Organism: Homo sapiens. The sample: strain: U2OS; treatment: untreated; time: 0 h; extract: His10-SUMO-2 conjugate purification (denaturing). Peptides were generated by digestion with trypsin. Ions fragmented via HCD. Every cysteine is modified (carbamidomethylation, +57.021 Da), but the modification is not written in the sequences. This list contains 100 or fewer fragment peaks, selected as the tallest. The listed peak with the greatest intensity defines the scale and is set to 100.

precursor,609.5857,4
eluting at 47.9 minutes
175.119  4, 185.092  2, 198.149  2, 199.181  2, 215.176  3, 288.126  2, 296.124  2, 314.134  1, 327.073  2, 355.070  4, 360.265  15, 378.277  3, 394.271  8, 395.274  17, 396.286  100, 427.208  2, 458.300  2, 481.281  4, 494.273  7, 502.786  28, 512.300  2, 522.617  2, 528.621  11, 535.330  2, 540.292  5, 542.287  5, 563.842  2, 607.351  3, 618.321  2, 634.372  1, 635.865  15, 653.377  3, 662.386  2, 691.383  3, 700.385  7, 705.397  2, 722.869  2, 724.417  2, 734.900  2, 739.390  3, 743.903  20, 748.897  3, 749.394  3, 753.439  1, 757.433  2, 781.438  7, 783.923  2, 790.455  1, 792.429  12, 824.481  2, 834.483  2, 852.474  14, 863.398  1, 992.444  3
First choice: FAAHLIAGAPSEGSGALKPELSRR, probability 99%
PTMs: none
Chemical formula: C107H175N33O32
Precursor error: +2.3 ppm
Intensity explained: 36%
Protein match: Nucleolar complex protein 3 homolog (NOC3L, Q8WTT2)
Observed mass: 2434.314 Da
Residues the ladder does not order: F1-H4, A16-K18, P19-R23
Labelled peaks: y1 (175.12), int(PSE-H2O) (296.12), int(PSE) (314.13), b4 (427.21), a5 (512.30), y15^3+ (528.62), y9^2+ (535.33), b5 (540.29), y10^2+ (563.84), y11^2+ (607.35), y12^2+ (635.87), b6 (653.38), y13-H2O^2+ (691.38), y13^2+ (700.39), b7 (724.42), y14-H2O^2+ (734.90), y14^2+ (743.90), a8 (753.44), y6 (757.43), b8 (781.44), y15-NH3^2+ (783.92), y15^2+ (792.43), a9 (824.48), b9 (852.47)